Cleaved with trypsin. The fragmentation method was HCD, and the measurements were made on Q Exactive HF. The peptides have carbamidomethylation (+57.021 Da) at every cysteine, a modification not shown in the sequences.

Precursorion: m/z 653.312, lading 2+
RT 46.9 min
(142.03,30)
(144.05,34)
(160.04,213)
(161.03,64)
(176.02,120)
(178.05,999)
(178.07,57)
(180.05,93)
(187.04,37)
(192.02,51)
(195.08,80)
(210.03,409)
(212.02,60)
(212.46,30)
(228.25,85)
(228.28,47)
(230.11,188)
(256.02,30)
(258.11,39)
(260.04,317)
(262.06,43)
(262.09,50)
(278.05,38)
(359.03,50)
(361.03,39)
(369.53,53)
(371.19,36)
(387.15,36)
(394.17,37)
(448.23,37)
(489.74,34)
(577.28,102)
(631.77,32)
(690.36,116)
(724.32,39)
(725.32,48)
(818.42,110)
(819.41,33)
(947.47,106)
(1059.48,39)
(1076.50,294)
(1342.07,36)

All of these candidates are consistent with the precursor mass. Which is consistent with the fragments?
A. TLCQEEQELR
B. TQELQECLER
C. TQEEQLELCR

Candidate C. Matches (b and y ions) = 0 for A, 4 for B and 7 for C.

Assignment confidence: very strong
Explained peaks:
230.11  b2
371.19  int. EQL
387.15  int. QEE
448.23  y3
577.28  y4
690.36  y5
818.42  y6
947.47  y7
1059.48  y8-NH3
1076.50  y8